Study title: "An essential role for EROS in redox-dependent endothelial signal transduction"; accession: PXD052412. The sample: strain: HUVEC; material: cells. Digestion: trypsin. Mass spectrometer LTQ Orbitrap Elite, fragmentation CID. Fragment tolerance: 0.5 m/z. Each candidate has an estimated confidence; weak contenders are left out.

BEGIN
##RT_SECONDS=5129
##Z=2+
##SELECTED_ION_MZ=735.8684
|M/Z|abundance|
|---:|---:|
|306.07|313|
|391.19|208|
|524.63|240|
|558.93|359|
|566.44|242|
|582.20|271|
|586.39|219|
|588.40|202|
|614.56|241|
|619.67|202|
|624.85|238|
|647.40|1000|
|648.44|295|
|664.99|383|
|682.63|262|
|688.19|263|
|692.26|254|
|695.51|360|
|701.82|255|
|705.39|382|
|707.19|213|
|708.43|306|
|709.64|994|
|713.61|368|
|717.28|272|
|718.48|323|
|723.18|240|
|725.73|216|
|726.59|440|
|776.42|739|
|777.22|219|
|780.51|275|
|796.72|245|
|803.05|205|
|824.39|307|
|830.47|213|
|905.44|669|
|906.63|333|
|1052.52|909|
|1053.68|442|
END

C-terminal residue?
Arginine, R.

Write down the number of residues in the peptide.
12 residues.

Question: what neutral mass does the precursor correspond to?
Taking the proton mass 1.00728 off the m/z and then multiplying by 2 gives 1469.722 Da.

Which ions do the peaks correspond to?
306.07 = b3, 391.19 = a4, 566.44 = b5, 647.40 = y5, 648.44 = y5 isotope, 664.99 = y10 2+, 726.59 = precursor-H2O 2+, 776.42 = y6, 777.22 = y6 isotope, 824.39 = b7, 905.44 = y7, 906.63 = y7 isotope, 1052.52 = y8, 1053.68 = y8 isotope

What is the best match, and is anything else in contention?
{"AAYIFEEPFDIR": "99%"}

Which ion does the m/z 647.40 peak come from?
That peak, m/z 647.40, is y5: the last 5 residues (PFDIR), charge 1+.

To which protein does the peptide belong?
ATP-dependent 6-phosphofructokinase, platelet type (PFKP, Q01813), residues 602 to 613.